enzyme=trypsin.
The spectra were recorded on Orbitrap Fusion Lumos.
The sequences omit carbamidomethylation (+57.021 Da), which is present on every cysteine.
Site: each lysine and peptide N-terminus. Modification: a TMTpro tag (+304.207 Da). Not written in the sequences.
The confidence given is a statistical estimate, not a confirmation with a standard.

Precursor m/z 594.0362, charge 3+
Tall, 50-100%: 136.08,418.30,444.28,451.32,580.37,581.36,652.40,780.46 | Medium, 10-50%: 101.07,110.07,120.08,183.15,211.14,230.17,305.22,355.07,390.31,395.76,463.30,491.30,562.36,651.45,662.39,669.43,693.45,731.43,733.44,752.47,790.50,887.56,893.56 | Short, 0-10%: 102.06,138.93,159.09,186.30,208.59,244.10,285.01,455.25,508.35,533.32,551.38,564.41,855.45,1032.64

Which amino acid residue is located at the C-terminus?
That is lysine (K).

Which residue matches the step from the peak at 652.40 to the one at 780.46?
Here the gap is 128.06, a match for glutamine (Q) with its residue mass of 128.06.

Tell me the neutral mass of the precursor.
The calculation (m/z − 1.00728) × 3 returns 1779.087 Da.

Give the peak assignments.
101.07 immonium Q, 102.06 immonium E, 136.08 immonium Y, 183.15 IP-28 internal, 211.14 IP internal, 305.22 tag ion, 390.31 a1, 395.76 y4^2, 418.30 b1, 444.28 y5^2, 451.32 y1, 562.36 y2-18, 580.37 y2, 581.36 b2, 652.40 b3, 693.45 y3, 752.47 a4, 780.46 b4, 790.50 y4, 887.56 y5

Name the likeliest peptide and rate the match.
LYAQIPPIEK (99%)

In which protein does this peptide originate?
Dynein axonemal light chain 1 (Dnal1, Q05A62), residues 30 to 39.

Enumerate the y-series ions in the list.
y1, y2, y3, y4 and y5.

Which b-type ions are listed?
b1, b2, b3 and b4.

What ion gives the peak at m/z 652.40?
It is b3 at m/z 652.40: the first 3 residues (LYA), charge 1+.